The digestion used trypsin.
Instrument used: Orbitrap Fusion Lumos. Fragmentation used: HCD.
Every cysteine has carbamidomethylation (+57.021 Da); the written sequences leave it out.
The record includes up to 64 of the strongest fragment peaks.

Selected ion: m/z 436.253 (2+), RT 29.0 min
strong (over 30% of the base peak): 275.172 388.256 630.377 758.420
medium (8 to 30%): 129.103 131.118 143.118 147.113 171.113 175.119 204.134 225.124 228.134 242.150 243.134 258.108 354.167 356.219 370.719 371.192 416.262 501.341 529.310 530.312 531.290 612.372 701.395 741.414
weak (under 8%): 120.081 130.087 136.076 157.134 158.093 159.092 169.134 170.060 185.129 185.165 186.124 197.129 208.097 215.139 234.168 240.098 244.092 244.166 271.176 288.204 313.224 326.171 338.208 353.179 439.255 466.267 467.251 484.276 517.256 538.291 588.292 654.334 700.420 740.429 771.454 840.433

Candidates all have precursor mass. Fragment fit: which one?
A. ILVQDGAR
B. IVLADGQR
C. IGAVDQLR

Option C.

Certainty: 99%
Ion assignments: a2 143.118; y1-NH3 158.093; b2 171.113; y1 175.119; internal GAV 228.134; b3 242.150; y2-NH3 271.176; y2 288.204; y3 416.262; y4 531.290; y6 701.395; y7 758.420
Further peaks fit a co-eluting peptide: IQEILAGK/2 at m/z 436.27, with y1 147.113; y2 204.134; y3 275.172; b3 371.192; y4 388.256; b4 484.276; y5 501.341